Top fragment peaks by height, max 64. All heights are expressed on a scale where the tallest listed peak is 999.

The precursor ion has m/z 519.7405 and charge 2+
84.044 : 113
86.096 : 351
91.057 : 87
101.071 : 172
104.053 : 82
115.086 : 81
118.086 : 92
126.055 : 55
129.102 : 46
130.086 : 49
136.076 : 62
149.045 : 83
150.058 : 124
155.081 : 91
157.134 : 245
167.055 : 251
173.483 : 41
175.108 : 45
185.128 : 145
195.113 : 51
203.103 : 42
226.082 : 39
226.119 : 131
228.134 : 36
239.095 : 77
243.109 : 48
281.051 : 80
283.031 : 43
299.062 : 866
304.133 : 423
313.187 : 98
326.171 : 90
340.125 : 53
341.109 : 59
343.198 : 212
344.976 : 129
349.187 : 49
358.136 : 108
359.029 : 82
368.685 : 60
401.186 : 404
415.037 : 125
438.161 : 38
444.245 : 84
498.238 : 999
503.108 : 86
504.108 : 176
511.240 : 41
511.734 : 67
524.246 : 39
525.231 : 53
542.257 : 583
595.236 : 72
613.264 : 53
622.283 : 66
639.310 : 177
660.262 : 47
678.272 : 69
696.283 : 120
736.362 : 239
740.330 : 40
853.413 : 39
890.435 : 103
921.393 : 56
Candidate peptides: {"TTNDYTPQV": "90%"}
PTMs: none; Mass error: -0.1 ppm; Intensity explained: 14%; Protein match: Biorientation of chromosomes in cell division protein 1-like 1 (BOD1L1, Q8NFC6); Position in protein: 2077-2085; Order not shown by the fragments: N3-Y5, P7-Q8
Peak identities:
mz,ion
118.09,y1+
343.20,y3+
444.25,y4+
203.10,b2+
595.24,b5+
696.28,b6+
921.39,b8+
228.13,y2-H2O+
326.17,y3-NH3+
678.27,b6-H2O+
175.11,a2+
84.04,imm. Q-NH3
101.07,imm. Q
136.08,imm. Y

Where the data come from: Species sampled: Homo sapiens. Conditions of this sample: run type: fraction series; strain: SK-N-MC expressing HLA-A*02:01; material: cells; health: Ewing sarcoma; treatment: interferon gamma; dose: 100 IU/mL; time: 24 h; extract: HLA class I peptides (bb7.2 immunoprecipitation); fraction: 2. Protease digestion: not performed. Spectra were acquired by HCD fragmentation; the instrument was Orbitrap Fusion.